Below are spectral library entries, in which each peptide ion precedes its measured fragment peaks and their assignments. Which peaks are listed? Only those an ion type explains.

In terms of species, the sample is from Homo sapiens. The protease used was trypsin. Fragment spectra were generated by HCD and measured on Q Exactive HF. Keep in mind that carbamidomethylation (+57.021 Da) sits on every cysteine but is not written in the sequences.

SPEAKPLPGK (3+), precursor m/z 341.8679
- 84.081=373 <immonium K-17>
- 86.097=169 <immonium L/I>
- 102.056=25 <immonium E>
- 129.102=999 <y1-18>
- 130.087=91 <y1-17>
- 147.113=221 <y1>
- 151.097=38 <y3^2>
- 157.097=131 <a2>
- 185.093=66 <b2>
- 186.124=22 <y2-18>
- 204.134=101 <y2>
- 256.167=29 <y5^2>
- 283.177=28 <y3-18>
- 298.141=39 <int(PEA)>
- 301.187=406 <y3>
- 312.856=174 <y9^3>
- 314.138=21 <b3>
- 411.247=101 <y8-18^2>
- 414.273=25 <y4>
- 420.253=20 <y8^2>
- 426.235=24 <int(PEAK)>
- 468.780=54 <y9^2>
- 511.325=139 <y5>
- 636.375=21 <int(PEAKPL)>
- 710.452=24 <y7>
Est. probability: 0.99